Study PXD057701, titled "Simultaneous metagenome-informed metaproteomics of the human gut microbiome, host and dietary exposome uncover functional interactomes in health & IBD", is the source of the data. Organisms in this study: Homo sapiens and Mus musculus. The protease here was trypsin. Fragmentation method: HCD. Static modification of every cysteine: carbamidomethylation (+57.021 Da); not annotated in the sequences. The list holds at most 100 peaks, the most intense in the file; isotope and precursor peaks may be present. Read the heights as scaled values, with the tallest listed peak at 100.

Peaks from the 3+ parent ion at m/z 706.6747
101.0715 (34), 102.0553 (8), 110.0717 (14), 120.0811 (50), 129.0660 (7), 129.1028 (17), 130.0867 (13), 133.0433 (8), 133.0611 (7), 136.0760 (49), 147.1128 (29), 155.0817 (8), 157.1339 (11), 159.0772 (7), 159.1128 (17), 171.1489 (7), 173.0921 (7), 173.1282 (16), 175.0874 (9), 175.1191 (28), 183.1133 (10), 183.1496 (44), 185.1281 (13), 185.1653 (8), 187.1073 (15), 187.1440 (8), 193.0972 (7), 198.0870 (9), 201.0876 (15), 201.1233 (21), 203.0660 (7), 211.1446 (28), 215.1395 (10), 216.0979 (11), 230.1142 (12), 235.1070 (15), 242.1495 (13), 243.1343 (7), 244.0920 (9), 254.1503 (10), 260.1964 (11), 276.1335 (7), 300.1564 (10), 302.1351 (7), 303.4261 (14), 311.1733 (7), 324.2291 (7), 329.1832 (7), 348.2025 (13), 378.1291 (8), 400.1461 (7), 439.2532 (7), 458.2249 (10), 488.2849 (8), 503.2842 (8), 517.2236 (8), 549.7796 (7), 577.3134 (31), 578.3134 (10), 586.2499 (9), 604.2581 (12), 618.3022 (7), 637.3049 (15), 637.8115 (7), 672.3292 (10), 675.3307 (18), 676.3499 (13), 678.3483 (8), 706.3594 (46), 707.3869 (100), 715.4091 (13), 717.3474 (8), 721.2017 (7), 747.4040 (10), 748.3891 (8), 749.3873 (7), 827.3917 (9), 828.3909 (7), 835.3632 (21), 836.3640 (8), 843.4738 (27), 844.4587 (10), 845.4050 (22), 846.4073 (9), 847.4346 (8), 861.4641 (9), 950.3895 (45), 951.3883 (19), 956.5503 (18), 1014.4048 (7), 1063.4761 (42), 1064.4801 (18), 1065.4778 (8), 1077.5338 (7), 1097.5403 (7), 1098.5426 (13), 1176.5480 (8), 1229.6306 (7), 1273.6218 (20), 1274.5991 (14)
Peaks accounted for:
immonium Q	101.0715
immonium E	102.0553
y1-H2O	129.1028
y1-NH3	130.0867
immonium C(cam)	133.0433
y1	147.1128
a2	159.1128
b2	187.1073
y2	260.1964
b3	302.1351
int. QSL-H2O	311.1733
int. PLL	324.2291
int. QSL	329.1832
int. PLLD	439.2532
y4	503.2842
b5	517.2236
b6-H2O	586.2499
b6	604.2581
y5	618.3022
y11 2+	637.3049
y11 2+ isotope	637.8115
y6	675.3307
b7	717.3474
b8-H2O	827.3917
b8-H2O isotope	828.3909
y7	835.3632
y7 isotope	836.3640
b8	845.4050
b8 isotope	846.4073
y8	950.3895
y8 isotope	951.3883
y9	1063.4761
y9 isotope	1064.4801
y9 2nd isotope	1065.4778
y10	1176.5480
y11	1273.6218
Candidates:
  VSDSQSLQPLLDCGDNEIK, probability 99%
Elemental formula: C87H144N24O35S | Calculated mass: 2116.9947 Da | Mass error: +3.6 ppm | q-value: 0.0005 | Species: Mus musculus | Observed mass: 2117.002 Da | Peptide ends: one end was not made by the enzyme